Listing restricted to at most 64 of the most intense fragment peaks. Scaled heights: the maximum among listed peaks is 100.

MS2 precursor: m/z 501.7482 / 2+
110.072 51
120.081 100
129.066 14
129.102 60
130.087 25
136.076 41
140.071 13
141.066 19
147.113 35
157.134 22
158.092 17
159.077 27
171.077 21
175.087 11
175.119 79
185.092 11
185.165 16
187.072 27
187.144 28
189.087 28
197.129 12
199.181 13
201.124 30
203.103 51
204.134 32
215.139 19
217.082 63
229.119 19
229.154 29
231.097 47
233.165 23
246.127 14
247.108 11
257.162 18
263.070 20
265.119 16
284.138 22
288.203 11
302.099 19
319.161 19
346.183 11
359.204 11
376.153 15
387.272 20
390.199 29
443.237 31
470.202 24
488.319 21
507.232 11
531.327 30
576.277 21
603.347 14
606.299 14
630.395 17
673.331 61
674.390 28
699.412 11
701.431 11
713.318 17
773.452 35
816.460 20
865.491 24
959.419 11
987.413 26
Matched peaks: 147.113 (y1), 204.134 (y2), 319.161 (y3), 390.199 (y4), 576.277 (y5), 673.331 (y6), 217.082 (b2), 129.102 (y1-H2O), 130.087 (y1-NH3), 189.087 (a2)
Proposed sequence: TDLPWADGK (very high)
PTMs: none
Molecular formula: C45H67N11O15
Explained intensity: 23%
Backbone bonds with an ion: 7 of 8
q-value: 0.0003
Neutral mass: 1001.482 Da
Order taken from the database: T1-D2

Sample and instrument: The study covers Spodoptera frugiperda and Trichoplusia ni. Peptides were produced with trypsin as the protease. Where isotope peaks gave a fragment's charge, it was converted to its singly charged m/z.